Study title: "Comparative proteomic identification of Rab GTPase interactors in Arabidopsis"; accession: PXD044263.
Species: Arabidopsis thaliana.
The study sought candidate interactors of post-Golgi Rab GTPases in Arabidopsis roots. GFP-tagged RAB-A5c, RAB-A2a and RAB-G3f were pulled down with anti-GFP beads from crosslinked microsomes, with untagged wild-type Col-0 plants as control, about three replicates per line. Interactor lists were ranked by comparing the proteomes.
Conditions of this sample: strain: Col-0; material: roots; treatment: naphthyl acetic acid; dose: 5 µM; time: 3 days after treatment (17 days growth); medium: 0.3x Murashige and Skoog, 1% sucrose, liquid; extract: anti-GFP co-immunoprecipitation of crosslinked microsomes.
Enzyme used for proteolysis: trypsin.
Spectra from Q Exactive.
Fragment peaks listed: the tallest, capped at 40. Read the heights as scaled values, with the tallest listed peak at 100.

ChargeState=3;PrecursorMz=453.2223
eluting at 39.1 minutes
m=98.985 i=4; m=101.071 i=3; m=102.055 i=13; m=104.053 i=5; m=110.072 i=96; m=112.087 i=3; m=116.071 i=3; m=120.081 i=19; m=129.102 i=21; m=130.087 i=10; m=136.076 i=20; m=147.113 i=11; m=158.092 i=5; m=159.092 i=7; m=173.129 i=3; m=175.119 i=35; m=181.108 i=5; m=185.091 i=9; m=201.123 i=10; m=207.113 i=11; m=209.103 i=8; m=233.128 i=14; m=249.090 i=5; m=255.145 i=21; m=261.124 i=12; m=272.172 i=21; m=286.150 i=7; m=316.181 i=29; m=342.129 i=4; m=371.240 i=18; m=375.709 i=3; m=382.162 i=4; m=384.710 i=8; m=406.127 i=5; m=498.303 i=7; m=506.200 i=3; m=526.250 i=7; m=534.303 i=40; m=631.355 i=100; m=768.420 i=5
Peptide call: M[Oxidation]EELAHPYVPR (very strong)
Modifications: oxidation on M1; Calculated mass: 1356.6496 Da; Mass error: -3.3 ppm; Bond coverage: 7 of 10; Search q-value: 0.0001; Order not shown by the fragments: M1-E3, L4-A5
Peak annotations:
m=98.985 i=4 (unassigned); m=101.071 i=3 (unassigned); m=102.055 i=13 (imm(E)); m=104.053 i=5 (imm(M)); m=110.072 i=96 (imm(H)); m=112.087 i=3 (imm(R-NH3)); m=116.071 i=3 (unassigned); m=120.081 i=19 (unassigned); m=129.102 i=21 (unassigned); m=130.087 i=10 (unassigned); m=136.076 i=20 (imm(Y)); m=147.113 i=11 (unassigned); m=158.092 i=5 (y1-NH3); m=159.092 i=7 (unassigned); m=173.129 i=3 (unassigned); m=175.119 i=35 (y1); m=181.108 i=5 (int AH-CO); m=185.091 i=9 (unassigned); m=201.123 i=10 (unassigned); m=207.113 i=11 (unassigned); m=209.103 i=8 (int AH); m=233.128 i=14 (int PY-CO); m=249.090 i=5 (a2); m=255.145 i=21 (y2-NH3); m=261.124 i=12 (int PY); m=272.172 i=21 (y2); m=286.150 i=7 (unassigned); m=316.181 i=29 (y5(2+)); m=342.129 i=4 (b3-CH4SO); m=371.240 i=18 (y3); m=375.709 i=3 (unassigned); m=382.162 i=4 (unassigned); m=384.710 i=8 (y6(2+)); m=406.127 i=5 (b3); m=498.303 i=7 (unassigned); m=506.200 i=3 (unassigned); m=526.250 i=7 (b5-CH4SO); m=534.303 i=40 (y4); m=631.355 i=100 (y5); m=768.420 i=5 (y6)